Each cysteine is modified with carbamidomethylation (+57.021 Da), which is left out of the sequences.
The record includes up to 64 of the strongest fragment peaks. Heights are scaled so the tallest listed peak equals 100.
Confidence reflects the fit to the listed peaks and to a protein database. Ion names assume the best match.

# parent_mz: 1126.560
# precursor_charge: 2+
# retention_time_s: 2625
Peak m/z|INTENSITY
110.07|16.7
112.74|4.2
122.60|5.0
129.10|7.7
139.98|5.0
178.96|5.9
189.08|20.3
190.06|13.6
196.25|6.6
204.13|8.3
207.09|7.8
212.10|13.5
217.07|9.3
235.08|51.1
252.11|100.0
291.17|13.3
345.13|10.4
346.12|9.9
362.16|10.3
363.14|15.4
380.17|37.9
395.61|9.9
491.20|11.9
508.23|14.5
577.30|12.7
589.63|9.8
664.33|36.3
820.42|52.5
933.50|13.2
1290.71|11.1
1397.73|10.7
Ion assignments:
110.07: immonium H
129.10: y(1)-18
204.13: y(2)
212.10: internal PN
235.08: b(2)-17
252.11: b(2)
291.17: y(3)
362.16: b(3)-18
363.14: b(3)-17
380.17: b(3)
491.20: b(4)-17
508.23: b(4)
577.30: y(7)
664.33: y(8)
820.42: y(10)
933.50: y(11)
1290.71: y(14)
Candidates, best first:
- NHQQPNGGEPFLIGVSGGTASGK 90%
Mods: none | Formula: C96H150N30O33 | Calculated mass: 2251.0982 Da | Protein match: Uridine-cytidine kinase 2 (UCK2, Q9BZX2) | Position in protein: 11-33 | Protein's organism: Homo sapiens | Observed mass: 2251.105 Da

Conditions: The sample material stems from Homo sapiens. Fragmentation by HCD.